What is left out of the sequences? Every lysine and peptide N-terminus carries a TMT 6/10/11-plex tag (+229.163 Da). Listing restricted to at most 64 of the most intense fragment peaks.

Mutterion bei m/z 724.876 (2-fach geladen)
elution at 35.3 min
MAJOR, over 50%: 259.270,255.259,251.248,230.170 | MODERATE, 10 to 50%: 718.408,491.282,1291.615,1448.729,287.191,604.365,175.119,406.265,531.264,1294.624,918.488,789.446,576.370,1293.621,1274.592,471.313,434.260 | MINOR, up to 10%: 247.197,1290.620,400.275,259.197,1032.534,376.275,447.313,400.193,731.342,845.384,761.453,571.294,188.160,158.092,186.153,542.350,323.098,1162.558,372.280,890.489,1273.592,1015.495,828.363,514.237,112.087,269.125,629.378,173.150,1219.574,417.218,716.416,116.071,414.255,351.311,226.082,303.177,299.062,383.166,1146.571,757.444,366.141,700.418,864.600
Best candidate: GFGINAENNQR - 0.99
Modified residues: only the fixed ones | Formula: C58[13C]4H98N19[15N]O20 | Theoretical neutral mass: 1447.7371 Da | Matched intensity: 41% | Cleavages seen: 10 of 10 | Neutral mass: 1447.737 Da | Cleavage: one end was not made by the enzyme | Stretches of unproven order: none
Peak assignments: y1 = 175.119, y2 = 303.177, y3 = 417.218, y4 = 531.264, y6 = 731.342, y7 = 845.384, y9 = 1015.495, y10 = 1162.558, b1 = 287.191, b2 = 434.260, b3 = 491.282, b4 = 604.365, b5 = 718.408, b6 = 789.446, b7 = 918.488, b8 = 1032.534, b9 = 1146.571, y1-17 = 158.092, y3-17 = 400.193, y4-17 = 514.237, y7-17 = 828.363, a1 = 259.197, a2 = 406.265, a4 = 576.370, a6 = 761.453, a7 = 890.489, immonium R-17 = 112.087, tag ion = 230.170

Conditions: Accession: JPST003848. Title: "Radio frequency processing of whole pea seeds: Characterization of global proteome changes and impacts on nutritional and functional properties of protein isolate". Sample organism: Lathyrus oleraceus subsp. oleraceus. Experimental condition: material: seed protein isolate. The peptides come from proteins digested with trypsin. Recorded on Q Exactive.